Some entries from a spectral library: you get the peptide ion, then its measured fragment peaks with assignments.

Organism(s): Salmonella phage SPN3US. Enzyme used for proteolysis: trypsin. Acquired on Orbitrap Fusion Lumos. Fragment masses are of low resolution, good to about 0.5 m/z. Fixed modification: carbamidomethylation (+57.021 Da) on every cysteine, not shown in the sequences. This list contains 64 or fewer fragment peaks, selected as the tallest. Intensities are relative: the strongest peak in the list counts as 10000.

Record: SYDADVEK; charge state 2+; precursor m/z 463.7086
[110.16,139]
[127.19,238]
[129.21,437]
[130.16,245]
[136.14,1628] immonium Y
[147.23,706]
[155.09,155]
[159.04,115]
[160.08,146]
[175.14,364]
[178.11,917]
[179.19,142]
[185.19,114]
[187.12,426]
[209.21,130]
[210.08,728]
[211.04,560]
[215.16,138]
[223.13,10000] a2
[224.11,263]
[229.11,205]
[240.13,212]
[251.11,750] b2
[252.12,124]
[252.99,119]
[258.14,841] y2-H2O
[276.17,1199] y2
[279.06,296]
[286.16,219]
[302.07,1676]
[312.22,112]
[344.16,143]
[357.38,107]
[365.18,123]
[366.09,270] b3
[373.15,428]
[375.19,833] y3
[379.24,142]
[382.54,112]
[400.29,118]
[401.11,583]
[415.15,104]
[420.17,150]
[431.15,197]
[441.53,163]
[446.10,257]
[454.62,322]
[455.23,175]
[490.21,522] y4
[520.18,136]
[530.15,235]
[561.21,1215] y5
[603.24,178]
[658.18,159]
[659.31,118]
[667.21,201]
[676.23,4517] y6
[677.19,379] y6 13C
[690.24,101]
[839.30,296] y7
[904.34,297]
Probability correct: 99%

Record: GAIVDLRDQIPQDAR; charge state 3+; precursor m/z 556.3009
[110.28,2151]
[120.20,4062]
[129.22,3372] b2
[136.21,2832]
[141.15,2001]
[147.19,2377]
[171.22,3533]
[173.23,2151]
[175.24,2360] y1
[183.19,2079]
[185.25,2330]
[186.26,6318]
[187.20,2078]
[197.30,1719]
[199.26,1863]
[201.23,1653]
[213.29,1824]
[214.24,10000] a3
[215.26,1804]
[217.17,2617]
[228.32,2939]
[229.27,2539]
[242.16,1700] b3
[244.19,1814]
[246.24,2302] y2
[285.29,2959]
[296.19,1646]
[298.22,1741]
[313.28,9307]
[330.30,1945]
[342.23,1746]
[343.22,8564]
[344.20,1792]
[372.20,8589]
[384.30,2454]
[410.22,1721]
[415.28,1945]
[425.27,2395]
[427.23,1891]
[440.30,1803]
[441.32,1816]
[443.25,6294] y11+++
[450.29,2173]
[451.28,1726]
[456.30,1766] b5
[457.29,3982]
[485.31,1971]
[511.23,2446]
[528.27,3596]
[538.31,7075]
[539.31,3496]
[547.47,2913]
[549.33,3013]
[550.40,3972]
[586.27,2610] y5
[606.43,2756] y10++
[648.37,1768]
[649.37,2194]
[663.95,3242] y11++
[684.18,2568]
[685.31,1918]
[713.43,3647] y12++
[800.36,1842]
[911.40,1783]
Probability correct: 99%